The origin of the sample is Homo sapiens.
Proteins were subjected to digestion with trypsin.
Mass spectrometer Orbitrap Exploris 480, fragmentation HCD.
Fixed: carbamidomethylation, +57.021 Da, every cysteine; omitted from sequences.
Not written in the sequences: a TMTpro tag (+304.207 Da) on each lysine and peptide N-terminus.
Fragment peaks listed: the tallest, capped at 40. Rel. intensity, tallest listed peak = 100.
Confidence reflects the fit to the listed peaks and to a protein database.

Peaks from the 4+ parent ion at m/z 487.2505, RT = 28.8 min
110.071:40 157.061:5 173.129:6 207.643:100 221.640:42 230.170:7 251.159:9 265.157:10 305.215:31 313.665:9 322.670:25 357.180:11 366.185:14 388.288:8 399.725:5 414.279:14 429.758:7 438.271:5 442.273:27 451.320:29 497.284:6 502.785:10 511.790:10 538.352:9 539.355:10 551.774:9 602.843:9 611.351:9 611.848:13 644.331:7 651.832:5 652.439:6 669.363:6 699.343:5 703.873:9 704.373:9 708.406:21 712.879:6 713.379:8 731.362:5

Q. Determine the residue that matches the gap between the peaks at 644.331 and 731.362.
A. With a residue mass of 87.032, serine (S) matches the gap of 87.031.

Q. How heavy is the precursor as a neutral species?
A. The m/z less the proton mass (1.00728), all multiplied by 4, is 1944.973 Da.

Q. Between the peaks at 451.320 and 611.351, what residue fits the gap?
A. The interval measures 160.031 and matches cysteine (C) with carbamidomethylation, residue mass 160.031.

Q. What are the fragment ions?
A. y1 +K at 451.320, y2 +C at 611.351, y3 +P at 708.406, y6 2+ +ARS[+79.9663] at 551.774, y8 2+ +SI at 651.832, b1 +H at 442.273, b1 2+ at 221.640, b2 2+ +S at 265.157, b3 +D at 644.331, b3 2+ at 322.670, b4 +S at 731.362, b4 2+ at 366.185, y6-H3PO4 2+ at 502.785, y8-H3PO4 2+ at 602.843, y10-H3PO4 2+ at 703.873, b3-H2O 2+ at 313.665, b4-H2O 2+ at 357.180, b10-H3PO4 2+ at 699.343, a1 at 414.279, immonium H at 110.071, whole tag at 305.215, y10-H3PO4 2+ M+1 at 704.373

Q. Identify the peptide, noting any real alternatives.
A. HSDSIARS[+79.9663]PCK (very strong)